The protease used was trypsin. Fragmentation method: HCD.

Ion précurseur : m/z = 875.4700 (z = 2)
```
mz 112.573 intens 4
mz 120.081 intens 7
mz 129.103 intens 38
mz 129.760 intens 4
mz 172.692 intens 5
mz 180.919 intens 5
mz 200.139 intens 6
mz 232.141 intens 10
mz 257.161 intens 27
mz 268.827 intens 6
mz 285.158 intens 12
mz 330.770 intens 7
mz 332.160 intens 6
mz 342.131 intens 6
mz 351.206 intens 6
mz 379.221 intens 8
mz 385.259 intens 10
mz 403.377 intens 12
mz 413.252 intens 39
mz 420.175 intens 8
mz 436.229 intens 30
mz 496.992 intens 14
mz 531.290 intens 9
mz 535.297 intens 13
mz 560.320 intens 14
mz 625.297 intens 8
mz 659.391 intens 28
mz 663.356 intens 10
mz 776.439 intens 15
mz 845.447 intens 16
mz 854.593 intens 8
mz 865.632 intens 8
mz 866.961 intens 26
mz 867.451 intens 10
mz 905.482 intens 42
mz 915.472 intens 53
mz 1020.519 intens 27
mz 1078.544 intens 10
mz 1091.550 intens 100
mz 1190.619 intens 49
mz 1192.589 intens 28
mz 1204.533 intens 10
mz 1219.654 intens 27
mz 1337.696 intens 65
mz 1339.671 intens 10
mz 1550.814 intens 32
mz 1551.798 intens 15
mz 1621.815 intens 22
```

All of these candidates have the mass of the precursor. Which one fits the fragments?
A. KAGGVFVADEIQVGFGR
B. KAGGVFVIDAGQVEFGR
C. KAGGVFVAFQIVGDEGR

(A)
The number of matched b and y ions is 18 for A, 11 for B and 12 for C.

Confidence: 99%
What each peak is:
1091.550 y10
1337.696 y12
1190.619 y11
905.482 y8
413.252 b5
1550.814 y15
436.229 y4
659.391 b7
257.161 b3
1020.519 y9
866.961 parent-NH3++
1621.815 y16
845.447 b9
776.439 y7
560.320 b6
535.297 y5
285.158 internal QVG
663.356 y6
385.259 a5
232.141 y2
120.081 F immonium
200.139 b2